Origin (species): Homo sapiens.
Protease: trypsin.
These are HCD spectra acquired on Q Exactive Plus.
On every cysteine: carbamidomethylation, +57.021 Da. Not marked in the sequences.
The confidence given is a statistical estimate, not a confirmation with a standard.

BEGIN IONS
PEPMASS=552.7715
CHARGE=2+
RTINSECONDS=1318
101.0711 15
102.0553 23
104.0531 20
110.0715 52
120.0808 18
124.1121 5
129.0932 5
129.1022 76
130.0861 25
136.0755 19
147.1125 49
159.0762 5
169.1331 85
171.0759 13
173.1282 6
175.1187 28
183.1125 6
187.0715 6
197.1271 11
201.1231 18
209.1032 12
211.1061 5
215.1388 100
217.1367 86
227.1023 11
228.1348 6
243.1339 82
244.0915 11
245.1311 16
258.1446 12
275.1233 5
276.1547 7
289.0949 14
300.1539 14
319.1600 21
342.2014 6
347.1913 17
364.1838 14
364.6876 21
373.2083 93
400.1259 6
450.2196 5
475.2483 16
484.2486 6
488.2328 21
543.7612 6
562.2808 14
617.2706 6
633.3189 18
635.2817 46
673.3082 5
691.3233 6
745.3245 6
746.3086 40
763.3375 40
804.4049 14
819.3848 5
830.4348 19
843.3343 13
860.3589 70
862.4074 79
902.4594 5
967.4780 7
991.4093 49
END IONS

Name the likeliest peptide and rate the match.
LEVQCQAEK
Match confidence: secure, 99%

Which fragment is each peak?
y1 147.1125 | y2 276.1547 | y3 347.1913 | y4 475.2483 | y5 635.2817 | y6 763.3375 | y7 862.4074 | b2 243.1339 | b3 342.2014 | y1-H2O 129.1022 | y1-NH3 130.0861 | y2-H2O 258.1446 | y5-H2O 617.2706 | y6-H2O 745.3245 | y6-NH3 746.3086 | a2 215.1388 | p-H2O++ 543.7612 | imm. Q 101.0711 | imm. E 102.0553

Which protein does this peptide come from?
A-kinase anchor protein 9 (AKAP9, Q99996), residues 2006 to 2014.

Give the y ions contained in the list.
y1, y2, y3, y4, y5, y6 and y7.

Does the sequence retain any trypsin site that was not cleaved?
No.

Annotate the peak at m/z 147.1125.
m/z 147.1125, ion y1, the last residue (K), charge 1+.